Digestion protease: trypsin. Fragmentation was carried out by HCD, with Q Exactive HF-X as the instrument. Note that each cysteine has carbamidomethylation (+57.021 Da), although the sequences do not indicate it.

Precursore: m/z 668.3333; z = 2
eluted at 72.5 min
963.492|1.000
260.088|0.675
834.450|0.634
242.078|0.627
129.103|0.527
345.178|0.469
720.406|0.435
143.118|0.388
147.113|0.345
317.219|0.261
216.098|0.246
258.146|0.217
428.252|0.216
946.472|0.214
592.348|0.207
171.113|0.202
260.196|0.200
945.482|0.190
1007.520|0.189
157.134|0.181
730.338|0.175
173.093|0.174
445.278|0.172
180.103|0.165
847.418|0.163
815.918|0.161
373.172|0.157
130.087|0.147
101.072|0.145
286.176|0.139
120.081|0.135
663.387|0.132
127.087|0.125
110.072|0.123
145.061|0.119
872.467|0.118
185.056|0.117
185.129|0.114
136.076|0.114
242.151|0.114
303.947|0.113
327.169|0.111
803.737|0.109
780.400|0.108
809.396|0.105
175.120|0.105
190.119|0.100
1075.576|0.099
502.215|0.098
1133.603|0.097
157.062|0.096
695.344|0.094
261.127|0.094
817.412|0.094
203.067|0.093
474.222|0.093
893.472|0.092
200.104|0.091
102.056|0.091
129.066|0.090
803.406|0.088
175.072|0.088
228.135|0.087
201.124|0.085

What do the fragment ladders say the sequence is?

The 2+ precursor at m/z 668.3333 corresponds to a neutral mass of 1334.652 Da.

Take water plus a proton (19.018) as the start and read the y series from the C-terminus:
y1 147.113: +128.095 = K
y2 260.196: +113.083 = L/I
y3 317.219: +57.023 = G
y4 445.278: +128.059 = Q
y5 592.348: +147.070 = F
y6 663.387: +71.039 = A
y7 720.406: +57.019 = G
y8 834.450: +114.044 = N
y9 963.492: +129.042 = E
y11 1133.603: +170.111 = perhaps A + V, or G + L/I (order unknown)
Beyond the last y ion, up to the whole peptide (MH+): 202.06 = perhaps D + S (order unknown)

b ladder from the N-terminus, baseline proton = 1.007:
b2 203.067: +202.060 = perhaps A + M, or D + S (order unknown)
b3 260.088: +57.021 = G
b4 373.172: +113.084 = L/I
b5 502.215: +129.043 = E

Result: [202.060 Da]GLENGAFQGLK, incomplete where a mass is shown. I and L are not distinguished.

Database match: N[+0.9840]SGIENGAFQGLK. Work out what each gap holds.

The gap of 202.060 is N[+0.9840]S, calculated 202.059.
The peptide's calculated mass is 1334.647 Da.

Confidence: 0.99
Annotated peaks: 963.492 y9 | 260.088 b3 | 834.450 y8 | 242.078 b3-H2O | 129.103 y1-H2O | 345.178 a4 | 720.406 y7 | 143.118 int. GI-CO | 147.113 y1 | 317.219 y3 | 258.146 int. SGI | 428.252 y4-NH3 | 946.472 y9-NH3 | 592.348 y5 | 171.113 int. GI | 260.196 y2 | 945.482 y9-H2O | 445.278 y4 | 373.172 b4 | 130.087 y1-NH3 | 101.072 imm Q | 120.081 imm F | 663.387 y6 | 145.061 int. SG | 185.056 b2-H2O | 502.215 b5 | 1133.603 y11 | 203.067 b2 | 474.222 a5 | 102.056 imm E | 129.066 int. GA | 175.072 a2